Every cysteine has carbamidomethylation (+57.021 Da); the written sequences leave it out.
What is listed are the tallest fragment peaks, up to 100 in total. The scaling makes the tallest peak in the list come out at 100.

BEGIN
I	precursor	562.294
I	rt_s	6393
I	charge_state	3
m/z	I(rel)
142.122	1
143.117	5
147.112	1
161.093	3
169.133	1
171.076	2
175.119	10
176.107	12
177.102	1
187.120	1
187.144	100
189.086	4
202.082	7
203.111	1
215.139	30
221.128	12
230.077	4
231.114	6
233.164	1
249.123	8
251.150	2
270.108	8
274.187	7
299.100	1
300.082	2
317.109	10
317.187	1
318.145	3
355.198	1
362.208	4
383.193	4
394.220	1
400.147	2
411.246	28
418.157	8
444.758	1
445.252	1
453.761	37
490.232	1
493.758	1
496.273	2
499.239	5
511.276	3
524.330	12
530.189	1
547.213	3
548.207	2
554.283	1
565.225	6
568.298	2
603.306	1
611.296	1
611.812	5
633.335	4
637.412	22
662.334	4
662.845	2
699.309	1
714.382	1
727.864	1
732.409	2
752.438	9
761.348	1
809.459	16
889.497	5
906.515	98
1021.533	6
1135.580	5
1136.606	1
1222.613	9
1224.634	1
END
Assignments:
y1 +R: 175.119
y2 +V: 274.187
y3 +H: 411.246
y4 +I: 524.330
y5 +L: 637.412
y6 +D: 752.438
y7 +G: 809.459
y8 +P: 906.515
y8 2+: 453.761
y9 +D: 1021.533
y9 2+: 511.276
y10 +N: 1135.580
y10 2+: 568.298
y11 +S: 1222.613
y11 2+: 611.812
y12 2+ +T: 662.334
b2 +TL: 215.139
b3 +F: 362.208
y3-NH3: 394.220
y8-NH3: 889.497
y8-H2O 2+: 444.758
y11-NH3 2+: 603.306
b7-H2O: 761.348
a2: 187.144
internal-TS-CO: 161.093
internal-TS-H2O: 171.076
internal-TS: 189.086
internal-SN: 202.082
internal-FT-CO: 221.128
internal-ND: 230.077
internal-FT-H2O: 231.114
internal-FT: 249.123
internal-IH: 251.150
internal-DPG: 270.108
internal-SND-H2O: 299.100
internal-SND: 317.109
internal-PGDL: 383.193
internal-TSND: 418.157
internal-PGDLI: 496.273
internal-PGDLIH: 633.335
Peptide call: TLFTSNDPGDLIHVR
Estimated probability: 0.99
Molecular formula: C74H117N21O24; Monoisotopic mass: 1683.8580 Da; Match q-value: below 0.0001; Precursor neutral mass: 1683.860 Da; Residues whose order the peaks leave open: T1-L2

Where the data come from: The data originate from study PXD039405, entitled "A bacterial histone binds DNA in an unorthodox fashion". The study tests whether the histone-fold protein Bd0055 is an abundant chromatin component in the predatory bacterium Bdellovibrio bacteriovorus. Label-free proteomics was done on whole cell extracts of attack-phase cells and on sucrose-gradient fractions (soluble top fraction versus nucleoid fraction) to measure protein abundance and nucleoid enrichment. This deposit holds whole cell extract runs and top-fraction runs, each in duplicate. The sample: organism: Bdellovibrio bacteriovorus; material: cells; extract: whole cell extract; method: Q Exactive, HCD, 120 min gradient. The protein sample was treated with trypsin for digestion. The fragmentation method was HCD.